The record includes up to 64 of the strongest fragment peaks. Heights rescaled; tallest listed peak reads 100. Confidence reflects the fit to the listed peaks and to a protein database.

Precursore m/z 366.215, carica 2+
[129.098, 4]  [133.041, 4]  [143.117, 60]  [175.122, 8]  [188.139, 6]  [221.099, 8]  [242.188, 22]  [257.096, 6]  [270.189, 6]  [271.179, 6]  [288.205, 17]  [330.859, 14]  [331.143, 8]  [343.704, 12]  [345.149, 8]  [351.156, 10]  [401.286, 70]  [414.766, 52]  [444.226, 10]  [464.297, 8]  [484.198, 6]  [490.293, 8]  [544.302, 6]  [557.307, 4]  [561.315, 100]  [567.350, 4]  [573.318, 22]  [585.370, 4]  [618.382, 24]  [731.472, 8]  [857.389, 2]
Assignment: MAGALLR
Est. probability: 45%
Next best: MAGIAIR 25%; something else 30%
More than one peptide fits the precursor and some of the fragments.
Labelled peaks (top candidate): 175.122 -> y1; 271.179 -> y2-17; 288.205 -> y2; 331.143 -> b4; 401.286 -> y3; 444.226 -> b5; 557.307 -> b6

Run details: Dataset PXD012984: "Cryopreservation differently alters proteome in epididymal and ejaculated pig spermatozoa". The analysed material came from Sus scrofa domesticus. Recorded for this sample: material: spermatozoa. Proteolytic enzyme: trypsin. Instrument of acquisition: TripleTOF 5600.